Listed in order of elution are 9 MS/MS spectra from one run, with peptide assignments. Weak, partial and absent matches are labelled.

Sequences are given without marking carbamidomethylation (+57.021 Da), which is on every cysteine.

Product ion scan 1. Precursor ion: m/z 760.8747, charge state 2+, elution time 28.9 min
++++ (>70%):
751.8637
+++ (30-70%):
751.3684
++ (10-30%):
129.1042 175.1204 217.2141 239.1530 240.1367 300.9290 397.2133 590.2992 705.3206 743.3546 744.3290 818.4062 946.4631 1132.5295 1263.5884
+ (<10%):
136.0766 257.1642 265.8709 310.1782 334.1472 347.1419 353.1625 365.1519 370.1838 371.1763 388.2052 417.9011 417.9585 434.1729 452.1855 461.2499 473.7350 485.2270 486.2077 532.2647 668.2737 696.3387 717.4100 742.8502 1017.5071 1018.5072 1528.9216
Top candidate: QKMDAQLDESQAR as its M+1 isotope
Est. probability: 99%
Ions assigned: p-NH3^2 751.8637, p-H2O^2 751.3684, y11 1263.5884, b2-H2O 239.1530, b2-NH3 240.1367, y10 1132.5295, y6 705.3206, y7 818.4062, y8 946.4631, y1 175.1204, y5 590.2992, y9+i 1018.5072, b3-NH3 371.1763, y9 1017.5071, y12^2 696.3387, b2 257.1642, b3 388.2052, y4 461.2499, b4-NH3 486.2077, y6^2 353.1625, y8^2 473.7350, b4-H2O 485.2270

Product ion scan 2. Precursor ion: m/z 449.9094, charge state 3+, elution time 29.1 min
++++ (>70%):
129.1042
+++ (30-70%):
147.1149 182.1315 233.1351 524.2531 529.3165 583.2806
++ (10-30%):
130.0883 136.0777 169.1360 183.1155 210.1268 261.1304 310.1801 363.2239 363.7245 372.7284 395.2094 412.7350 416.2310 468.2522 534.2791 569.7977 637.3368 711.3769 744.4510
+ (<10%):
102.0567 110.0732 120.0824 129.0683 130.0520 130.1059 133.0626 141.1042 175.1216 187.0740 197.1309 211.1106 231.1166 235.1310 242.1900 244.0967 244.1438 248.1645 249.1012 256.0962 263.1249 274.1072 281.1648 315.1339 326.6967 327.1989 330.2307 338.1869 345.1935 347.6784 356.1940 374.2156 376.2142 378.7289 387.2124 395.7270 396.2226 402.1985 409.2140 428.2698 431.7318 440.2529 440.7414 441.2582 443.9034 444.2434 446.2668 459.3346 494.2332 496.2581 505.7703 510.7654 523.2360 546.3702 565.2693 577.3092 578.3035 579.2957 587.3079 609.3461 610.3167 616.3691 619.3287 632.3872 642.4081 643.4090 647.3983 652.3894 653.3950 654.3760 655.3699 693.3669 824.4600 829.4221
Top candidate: unidentified

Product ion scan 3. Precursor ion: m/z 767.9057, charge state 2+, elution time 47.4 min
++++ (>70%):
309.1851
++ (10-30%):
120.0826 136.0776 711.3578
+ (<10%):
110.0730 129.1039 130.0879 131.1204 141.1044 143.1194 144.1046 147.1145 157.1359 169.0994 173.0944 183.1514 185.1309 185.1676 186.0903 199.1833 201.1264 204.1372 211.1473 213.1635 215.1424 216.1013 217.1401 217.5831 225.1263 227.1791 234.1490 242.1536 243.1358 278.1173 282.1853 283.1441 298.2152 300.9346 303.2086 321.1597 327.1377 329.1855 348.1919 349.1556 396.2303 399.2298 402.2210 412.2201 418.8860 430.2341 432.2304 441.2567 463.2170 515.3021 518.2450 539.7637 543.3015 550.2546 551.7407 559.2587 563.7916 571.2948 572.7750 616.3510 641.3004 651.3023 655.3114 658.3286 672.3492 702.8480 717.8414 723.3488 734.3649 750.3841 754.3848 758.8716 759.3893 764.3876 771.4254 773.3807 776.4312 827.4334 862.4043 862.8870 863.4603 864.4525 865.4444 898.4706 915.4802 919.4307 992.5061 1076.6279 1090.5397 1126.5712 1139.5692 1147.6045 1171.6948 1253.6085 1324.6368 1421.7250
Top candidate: IPANFEVITSN(deam)NSK
Est. probability: 95%
Ions assigned: imm F 120.0826, y13^2 711.3578, y7 764.3876, y6 651.3023, y3 348.1919, y9 992.5061, y1 147.1145, y8 863.4603, y11 1253.6085, b7 771.4254, y1-H2O 129.1039, a2 183.1514, y2 234.1490, y4 463.2170, y10 1139.5692, PANFEV internal 658.3286, PAN internal 283.1441, y12 1324.6368, y13-NH3^2 702.8480, PANFE internal 559.2587, b2 211.1473, p-NH3^2 759.3893, y5 550.2546, y8^2 432.2304, b4 396.2303, y1-NH3 130.0879, b5 543.3015, a5 515.3021, b3 282.1853, b6-NH3 655.3114, b7-NH3 754.3848, b6 672.3492, y13 1421.7250

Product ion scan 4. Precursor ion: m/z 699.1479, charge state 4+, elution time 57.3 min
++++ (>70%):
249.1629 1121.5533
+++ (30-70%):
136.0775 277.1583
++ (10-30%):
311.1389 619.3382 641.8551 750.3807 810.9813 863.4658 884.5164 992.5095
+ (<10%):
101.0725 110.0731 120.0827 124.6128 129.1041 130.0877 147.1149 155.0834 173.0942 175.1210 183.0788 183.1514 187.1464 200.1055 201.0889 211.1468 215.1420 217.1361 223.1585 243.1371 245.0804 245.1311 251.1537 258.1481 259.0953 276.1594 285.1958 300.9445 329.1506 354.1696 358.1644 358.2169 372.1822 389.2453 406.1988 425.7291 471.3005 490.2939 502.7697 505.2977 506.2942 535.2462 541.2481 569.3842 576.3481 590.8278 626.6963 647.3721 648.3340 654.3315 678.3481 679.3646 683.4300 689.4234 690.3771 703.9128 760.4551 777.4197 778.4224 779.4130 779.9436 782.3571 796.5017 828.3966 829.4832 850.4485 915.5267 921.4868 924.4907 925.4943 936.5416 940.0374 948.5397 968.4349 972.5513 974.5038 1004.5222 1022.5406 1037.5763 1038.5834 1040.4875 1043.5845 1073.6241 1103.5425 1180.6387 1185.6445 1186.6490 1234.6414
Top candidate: HILTVDNGATIVDLEKYNLNPALIR as its M+1 isotope
Est. probability: 90%
Ions assigned: imm Y 136.0775, y5 569.3842, y14^2 829.4832, b2 251.1537, y13^2 779.9436, b8^2 425.7291, y6 683.4300, y9 1073.6241, imm H 110.0731, y16^2 936.5416, b10-H2O 1004.5222, a2 223.1585, b10-H2O^2 502.7697, y1 175.1210, b8 850.4485, b10 1022.5406, y5^2 285.1958, b9 921.4868

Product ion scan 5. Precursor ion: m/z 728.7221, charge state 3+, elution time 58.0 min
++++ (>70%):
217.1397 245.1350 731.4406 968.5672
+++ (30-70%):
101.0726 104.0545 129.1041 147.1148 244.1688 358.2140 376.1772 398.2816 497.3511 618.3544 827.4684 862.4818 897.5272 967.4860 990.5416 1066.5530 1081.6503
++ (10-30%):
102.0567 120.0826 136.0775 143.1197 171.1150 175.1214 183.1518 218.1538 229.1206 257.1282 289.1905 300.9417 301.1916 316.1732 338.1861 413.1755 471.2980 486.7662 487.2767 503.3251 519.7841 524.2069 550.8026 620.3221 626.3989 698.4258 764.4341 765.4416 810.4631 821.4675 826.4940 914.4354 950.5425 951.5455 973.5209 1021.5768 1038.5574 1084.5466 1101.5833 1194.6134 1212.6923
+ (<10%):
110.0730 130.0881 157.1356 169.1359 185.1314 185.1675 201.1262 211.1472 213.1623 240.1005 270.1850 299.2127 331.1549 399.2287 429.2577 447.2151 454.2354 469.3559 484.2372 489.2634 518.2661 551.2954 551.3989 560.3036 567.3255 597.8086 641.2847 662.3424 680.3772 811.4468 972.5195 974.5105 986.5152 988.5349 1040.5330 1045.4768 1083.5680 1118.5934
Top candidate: KVAVVEEN(-nh3)DVQQMIDTLAAK
Est. probability: 70%
Close rivals: none of these - 30%
Ions assigned: y7 731.4406, y8 862.4818, y6 618.3544, imm Q 101.0726, y1-H2O 129.1041, b10 1066.5530, b5 497.3511, y9 990.5416, imm M 104.0545, b4 398.2816, y1 147.1148, b9 967.4860, y5 503.3251, y3 289.1905, y2 218.1538, y9-NH3 973.5209, y10-H2O^2 550.8026, b11 1194.6134, y9-H2O^2 486.7662, b6 626.3989, a10 1038.5574, y10-NH3 1101.5833, imm E 102.0567, y10 1118.5934, b2-NH3 211.1472, y10-NH3^2 551.2954, y2-NH3 201.1262, b11^2 597.8086, y1-NH3 130.0881, a5 469.3559, AVVE internal 399.2287, b3 299.2127, VAV internal 270.1850

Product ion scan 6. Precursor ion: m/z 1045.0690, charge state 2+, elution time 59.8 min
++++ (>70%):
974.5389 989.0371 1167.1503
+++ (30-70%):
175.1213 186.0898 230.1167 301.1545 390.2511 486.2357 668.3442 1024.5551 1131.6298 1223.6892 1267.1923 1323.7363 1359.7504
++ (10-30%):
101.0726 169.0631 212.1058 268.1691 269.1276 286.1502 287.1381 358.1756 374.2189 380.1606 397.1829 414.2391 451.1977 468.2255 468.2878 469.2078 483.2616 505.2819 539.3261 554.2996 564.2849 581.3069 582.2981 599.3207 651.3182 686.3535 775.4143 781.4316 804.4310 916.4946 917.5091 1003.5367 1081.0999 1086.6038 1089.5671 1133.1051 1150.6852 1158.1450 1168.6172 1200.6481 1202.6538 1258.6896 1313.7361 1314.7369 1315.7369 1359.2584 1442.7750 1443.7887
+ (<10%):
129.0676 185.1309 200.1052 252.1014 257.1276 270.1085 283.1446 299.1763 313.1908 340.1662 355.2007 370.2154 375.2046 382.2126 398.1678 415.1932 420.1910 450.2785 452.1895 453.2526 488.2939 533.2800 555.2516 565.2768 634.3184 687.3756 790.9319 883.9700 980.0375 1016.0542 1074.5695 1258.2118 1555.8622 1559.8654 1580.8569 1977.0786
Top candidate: AYQGLLELNGITQEALAQR as its M+1 isotope
Est. probability: 90%
Ions assigned: y1 175.1213, a5 505.2819, y11 1200.6481, y13+i 1443.7887, y3 374.2189, y8 916.4946, y10 1086.6038, imm Q 101.0726, y12+i 1314.7369, y13 1442.7750, b7 775.4143, y12 1313.7361, y14 1555.8622, b4 420.1910, b5 533.2800

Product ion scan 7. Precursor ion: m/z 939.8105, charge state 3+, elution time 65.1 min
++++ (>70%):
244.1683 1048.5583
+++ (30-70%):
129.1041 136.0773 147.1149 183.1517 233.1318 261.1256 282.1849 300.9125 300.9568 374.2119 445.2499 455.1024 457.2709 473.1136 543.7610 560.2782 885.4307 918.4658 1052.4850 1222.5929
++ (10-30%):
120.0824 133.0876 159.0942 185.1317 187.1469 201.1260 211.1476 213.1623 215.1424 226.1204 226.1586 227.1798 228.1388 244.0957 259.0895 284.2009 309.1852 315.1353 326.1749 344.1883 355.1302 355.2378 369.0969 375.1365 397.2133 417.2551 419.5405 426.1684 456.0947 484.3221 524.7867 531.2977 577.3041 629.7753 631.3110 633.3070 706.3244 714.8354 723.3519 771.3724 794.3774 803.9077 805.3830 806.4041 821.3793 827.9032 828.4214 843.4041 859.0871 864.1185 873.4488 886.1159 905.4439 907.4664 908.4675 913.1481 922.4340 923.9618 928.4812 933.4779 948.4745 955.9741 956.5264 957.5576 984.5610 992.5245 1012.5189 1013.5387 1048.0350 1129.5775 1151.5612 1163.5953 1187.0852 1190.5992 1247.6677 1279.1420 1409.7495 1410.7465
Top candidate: YPLADYALTPDVAIIDPQFVM(ox)SVPK plus a calcium ion in place of two protons (+37.947 Da), site not determined
Est. probability: 90%
Ions assigned: y2 244.1683, y9 1048.5583, b2 261.1256, imm Y 136.0773, a2 233.1318, b5 560.2782, y22^2 1222.5929, y1-H2O 129.1041, b4 445.2499, PLA internal 282.1849, b3 374.2119, y1 147.1149, imm F 120.0824, PLAD internal 397.2133, y18^2 1012.5189, y19^2 1048.0350, y9-CH4SO 984.5610, a4 417.2551, y21^2 1187.0852, y16^2 905.4439, y17^2 955.9741, y10 1163.5953, y23^2 1279.1420, y20^2 1129.5775, y2-H2O 226.1586, y9^2 524.7867, IDP internal 326.1749, PLADYA internal 631.3110, b8+i 908.4675, b8 907.4664, y5 577.3041, y22-CH4SO^2 1190.5992, b6 723.3519, y16-CH4SO^2 873.4488, VAI internal 284.2009, b7 794.3774

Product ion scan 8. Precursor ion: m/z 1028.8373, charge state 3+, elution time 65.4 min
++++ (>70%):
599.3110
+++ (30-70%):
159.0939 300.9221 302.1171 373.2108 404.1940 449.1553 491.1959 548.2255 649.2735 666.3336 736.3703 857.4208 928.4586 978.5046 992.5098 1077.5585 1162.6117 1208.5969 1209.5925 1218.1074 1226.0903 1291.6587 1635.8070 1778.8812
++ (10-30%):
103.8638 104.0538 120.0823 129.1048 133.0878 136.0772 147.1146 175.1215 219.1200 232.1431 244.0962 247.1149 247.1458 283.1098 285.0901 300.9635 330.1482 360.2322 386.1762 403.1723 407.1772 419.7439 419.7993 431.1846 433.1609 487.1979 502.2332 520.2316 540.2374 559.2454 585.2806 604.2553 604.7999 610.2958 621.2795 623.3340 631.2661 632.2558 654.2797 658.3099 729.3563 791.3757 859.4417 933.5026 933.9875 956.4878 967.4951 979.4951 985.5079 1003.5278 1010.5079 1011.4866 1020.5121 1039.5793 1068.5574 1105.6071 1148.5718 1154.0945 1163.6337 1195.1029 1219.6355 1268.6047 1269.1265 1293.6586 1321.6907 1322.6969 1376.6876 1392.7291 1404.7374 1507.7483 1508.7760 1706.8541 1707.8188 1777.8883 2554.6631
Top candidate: WDM(ox)VTPMAMAGVAAGADALMVEIHPEPEK as its M+1 isotope
Est. probability: 98%
Ions assigned: y5 599.3110, b3 449.1553, y24^2 1218.1074, b2 302.1171, y15 1635.8070, y6 736.3703, imm W 159.0939, y3 373.2108, y8 978.5046, y9 1077.5585, b4 548.2255, y24-NH3^2 1209.5925, b5 649.2735, y10 1208.5969, y17+i 1778.8812, y12 1392.7291, y1 147.1146, y16 1706.8541, y17 1777.8883, y13 1507.7483, b5-H2O 631.2661, y10^2 604.7999, y11+i 1322.6969, y11 1321.6907, y25^2 1268.6047, GAD internal 244.0962, imm M 104.0538, y1-H2O 129.1048, PMAM internal 431.1846, y19^2 967.4951, TPM internal 330.1482

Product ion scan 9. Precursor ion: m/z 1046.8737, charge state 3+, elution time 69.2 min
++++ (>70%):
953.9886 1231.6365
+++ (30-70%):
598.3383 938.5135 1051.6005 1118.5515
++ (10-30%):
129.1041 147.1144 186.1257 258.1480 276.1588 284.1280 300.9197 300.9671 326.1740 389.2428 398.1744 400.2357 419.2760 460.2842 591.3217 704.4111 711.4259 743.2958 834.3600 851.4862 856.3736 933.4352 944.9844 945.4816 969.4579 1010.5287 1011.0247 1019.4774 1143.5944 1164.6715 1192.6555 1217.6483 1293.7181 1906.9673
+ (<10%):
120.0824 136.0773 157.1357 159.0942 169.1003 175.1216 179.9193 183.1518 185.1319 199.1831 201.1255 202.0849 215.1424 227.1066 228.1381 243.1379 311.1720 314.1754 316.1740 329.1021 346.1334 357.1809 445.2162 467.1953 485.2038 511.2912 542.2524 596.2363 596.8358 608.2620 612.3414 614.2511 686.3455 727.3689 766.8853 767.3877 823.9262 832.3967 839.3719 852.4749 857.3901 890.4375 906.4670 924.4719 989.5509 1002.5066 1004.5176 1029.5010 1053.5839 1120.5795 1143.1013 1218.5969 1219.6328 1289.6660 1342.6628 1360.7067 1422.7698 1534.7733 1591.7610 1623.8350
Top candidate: GKPEVTDYEVLPGENSEELLSFIMALEK as its M+1 isotope
Est. probability: 99%
Ions assigned: b11 1231.6365, y17^2 953.9886, y8 938.5135, b10 1118.5515, y9 1051.6005, b9 1019.4774, PGEN internal 398.1744, y1-H2O 129.1041, y7 851.4862, y5 591.3217, y17-NH3^2 945.4816, y4 460.2842, y6 704.4111, y11 1293.7181, y1 147.1144, y10 1164.6715, y3 389.2428, y18^2+i 1011.0247, PGE internal 284.1280, y17-H2O^2 944.9844, y2 276.1588, PEV internal 326.1740, y2-H2O 258.1480, y17 1906.9673, b2 186.1257, y18^2 1010.5287, PEVTD internal 542.2524, PGENSE internal 614.2511, y14 1623.8350, y12 1422.7698, b5 511.2912, AL internal 185.1319, PGENS internal 485.2038, b7 727.3689, EL internal 243.1379, PE internal 227.1066, VT internal 201.1255, AL-CO internal 157.1357, ALE internal 314.1754, EL-CO internal 215.1424, b8 890.4375, imm Y 136.0773, b6 612.3414, imm F 120.0824, b2-NH3 169.1003, IMA internal 316.1740, NS internal 202.0849, MALE internal 445.2162

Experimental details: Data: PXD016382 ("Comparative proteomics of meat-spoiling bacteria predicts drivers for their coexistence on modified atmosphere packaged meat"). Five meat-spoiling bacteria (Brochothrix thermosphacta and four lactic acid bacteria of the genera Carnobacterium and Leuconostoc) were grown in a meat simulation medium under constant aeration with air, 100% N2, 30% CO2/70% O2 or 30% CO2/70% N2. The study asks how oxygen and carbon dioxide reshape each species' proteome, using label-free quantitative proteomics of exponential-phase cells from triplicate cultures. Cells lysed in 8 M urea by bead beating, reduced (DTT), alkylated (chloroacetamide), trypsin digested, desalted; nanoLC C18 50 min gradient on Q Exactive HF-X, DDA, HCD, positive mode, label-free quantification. Conditions of this sample: material: bacterial cells; medium: meat simulation medium; time: exponential growth phase. The proteins underwent trypsin digestion. Fragmentation was carried out by HCD, with Q Exactive HF-X as the instrument.